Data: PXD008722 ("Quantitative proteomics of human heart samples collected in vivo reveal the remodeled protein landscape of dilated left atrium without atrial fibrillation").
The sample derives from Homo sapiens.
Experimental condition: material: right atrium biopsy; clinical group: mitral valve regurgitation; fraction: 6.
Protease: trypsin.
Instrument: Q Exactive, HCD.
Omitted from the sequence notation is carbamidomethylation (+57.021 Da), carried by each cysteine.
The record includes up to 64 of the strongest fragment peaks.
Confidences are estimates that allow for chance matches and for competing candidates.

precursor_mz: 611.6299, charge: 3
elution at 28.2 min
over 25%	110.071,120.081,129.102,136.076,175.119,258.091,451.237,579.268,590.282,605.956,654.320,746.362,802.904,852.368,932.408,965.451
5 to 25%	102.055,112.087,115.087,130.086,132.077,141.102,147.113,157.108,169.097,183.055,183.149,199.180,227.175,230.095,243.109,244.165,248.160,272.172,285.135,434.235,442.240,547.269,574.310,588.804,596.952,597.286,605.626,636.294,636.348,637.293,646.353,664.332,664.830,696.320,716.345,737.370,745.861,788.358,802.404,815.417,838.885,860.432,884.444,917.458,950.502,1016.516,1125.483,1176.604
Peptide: RTPSPDYDFYYRPR, 99%
Modified residues: none
Monoisotopic mass: 1831.8642 Da
Precursor error: +2.0 ppm
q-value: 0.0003
Source protein: Titin (TTN, Q8WZ42)
Position in protein: 32997-33010
Species: Homo sapiens
Order not fixed by the main ion series: P3-S4, P5-D6, Y7-D8, F9-R12
Fragment assignments:
m/z 112.087: immonium R-NH3
m/z 120.081: immonium F
m/z 136.076: immonium Y
m/z 157.108: y1-H2O
m/z 175.119: y1
m/z 272.172: y2
m/z 442.240: b4
m/z 451.237: y6²⁺
m/z 574.310: y4-NH3
m/z 590.282: y8²⁺
m/z 605.626: precursor-H2O³⁺
m/z 605.956: precursor-NH3³⁺
m/z 637.293: b6-NH3
m/z 654.320: b6
m/z 696.320: y10²⁺
m/z 737.370: y5-NH3
m/z 788.358: y12²⁺
m/z 838.885: y13²⁺
m/z 884.444: y6-NH3
m/z 932.408: b8